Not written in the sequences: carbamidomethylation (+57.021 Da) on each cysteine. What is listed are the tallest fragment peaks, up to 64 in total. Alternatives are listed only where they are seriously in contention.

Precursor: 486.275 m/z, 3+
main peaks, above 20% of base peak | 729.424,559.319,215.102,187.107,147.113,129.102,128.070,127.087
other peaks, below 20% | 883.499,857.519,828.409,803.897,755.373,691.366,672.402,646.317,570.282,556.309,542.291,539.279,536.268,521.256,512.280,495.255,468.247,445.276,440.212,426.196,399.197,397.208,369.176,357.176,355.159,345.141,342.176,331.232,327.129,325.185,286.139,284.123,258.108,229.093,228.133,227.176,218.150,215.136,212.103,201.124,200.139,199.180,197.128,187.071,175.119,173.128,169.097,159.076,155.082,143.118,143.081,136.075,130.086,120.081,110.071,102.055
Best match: VDAASLK(+43.01)GLNNLAK
Match probability: 0.65
Other contenders: (+43.01)-VDAASLKGLNNLAK (prob. 0.30)
These differ only in where the modification sits.
Protein's organism: Homo sapiens
Marked peaks, taking the likeliest candidate: 729.424 [y7], 559.319 [y5], 129.102 [y1-18], 215.102 [b2], 147.113 [y1], 187.107 [a2], 883.499 [y8-17], 218.150 [y2], 286.139 [b3], 672.402 [y6], 426.196 [b5-18], 130.086 [y1-17], 258.108 [int DAA], 342.176 [int LNN], 445.276 [y4], 331.232 [y3], 542.291 [y5-17], 357.176 [b4], 345.141 [int DAAS], 201.124 [y2-17], 539.279 [b6-18], 399.197 [int GLNN], 200.139 [y2-18]

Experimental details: The sample was sourced from Homo sapiens. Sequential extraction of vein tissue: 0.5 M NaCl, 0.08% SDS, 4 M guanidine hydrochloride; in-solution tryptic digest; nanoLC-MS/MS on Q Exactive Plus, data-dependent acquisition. The digesting enzyme was trypsin. Note that fragmentation was by HCD.